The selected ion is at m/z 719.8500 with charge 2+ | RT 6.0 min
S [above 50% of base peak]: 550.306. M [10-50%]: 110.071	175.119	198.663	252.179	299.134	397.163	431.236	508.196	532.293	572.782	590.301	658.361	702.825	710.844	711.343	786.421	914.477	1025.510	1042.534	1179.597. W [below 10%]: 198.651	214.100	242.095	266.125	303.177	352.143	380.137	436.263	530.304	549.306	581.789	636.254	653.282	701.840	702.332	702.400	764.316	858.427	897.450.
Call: QMHQQQQVQQR
Reliability: confident
Mods: none
Elemental formula: C57H95N23O19S
Precursor mass error: -2.8 ppm
Matched intensity: 62%
Bonds covered: 9 of 10
Neutral mass: 1437.685 Da
Residues the ladder does not order: Q1-M2
Peak labels:
110.071: immonium H
175.119: y_1
242.095: b_2-H2O
266.125: internal HQ
303.177: y_2
380.137: b_3-NH3
397.163: b_3
431.236: y_3
508.196: b_4-NH3
530.304: y_4
581.789: y_9-NH3²⁺
590.301: y_9²⁺
636.254: b_5-NH3
653.282: b_5
658.361: y_5
710.844: p-H2O²⁺
711.343: p-NH3²⁺
764.316: b_6-NH3
786.421: y_6
897.450: y_7-NH3
914.477: y_7
1025.510: y_8-NH3
1042.534: y_8
1179.597: y_9

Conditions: Origin (species): Homo sapiens. Conditions of this sample: strain: HEK293; material: cells; extract: total proteome; method: SILAC labelling; fraction: 01. Proteins were proteolysed with trypsin. Ions fragmented via HCD.